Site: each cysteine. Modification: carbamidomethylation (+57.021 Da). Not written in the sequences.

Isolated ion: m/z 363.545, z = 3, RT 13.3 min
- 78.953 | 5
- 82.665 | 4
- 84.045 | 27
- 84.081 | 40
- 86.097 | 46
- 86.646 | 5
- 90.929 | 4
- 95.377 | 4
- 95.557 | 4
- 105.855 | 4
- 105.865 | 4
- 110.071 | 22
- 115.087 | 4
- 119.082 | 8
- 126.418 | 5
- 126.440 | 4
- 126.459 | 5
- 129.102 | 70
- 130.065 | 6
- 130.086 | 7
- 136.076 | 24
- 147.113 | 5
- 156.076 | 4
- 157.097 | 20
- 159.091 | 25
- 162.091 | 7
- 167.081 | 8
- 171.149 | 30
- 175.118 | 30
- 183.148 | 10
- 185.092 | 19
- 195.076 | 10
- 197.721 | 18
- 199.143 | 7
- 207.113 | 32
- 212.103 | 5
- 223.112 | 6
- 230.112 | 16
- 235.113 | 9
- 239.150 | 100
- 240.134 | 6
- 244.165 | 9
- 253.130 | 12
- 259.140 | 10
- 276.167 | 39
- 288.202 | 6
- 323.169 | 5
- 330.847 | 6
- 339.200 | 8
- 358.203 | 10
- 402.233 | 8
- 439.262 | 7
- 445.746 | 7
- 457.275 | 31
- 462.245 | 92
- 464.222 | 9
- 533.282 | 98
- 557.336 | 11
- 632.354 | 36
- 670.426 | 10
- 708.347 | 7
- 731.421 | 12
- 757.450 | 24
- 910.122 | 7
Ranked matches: {"TQKVVAWTR": "99%"}
Mods: none
Theoretical neutral mass: 1087.6138 Da
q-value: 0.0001
Protein: FAD-binding domain-containing protein (SMACR_07304, A0A8S8ZJW4)
Measured neutral mass: 1087.613 Da
Ion assignments: 84.045: Q-NH3 immonium, 84.081: K-NH3 immonium, 159.091: W immonium, 175.118: y(1), 212.103: b(2)-H2O, 223.112: y(3)-NH3++, 230.112: b(2), 259.140: y(2)-NH3, 276.167: y(2), 358.203: b(3), 439.262: b(4)-H2O, 457.275: b(4), 462.245: y(3), 533.282: y(4), 632.354: y(5), 731.421: y(6)

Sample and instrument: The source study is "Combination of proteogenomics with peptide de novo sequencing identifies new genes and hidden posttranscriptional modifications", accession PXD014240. This one is from Sordaria macrospora. Sample conditions: strain: R19027 (wild type); genotype: wild type; genome: PRJNA391581; material: mycelium; time: 7 days; medium: BMM liquid medium; method: trypsin digestion, pH 8. The enzyme used for digestion was trypsin.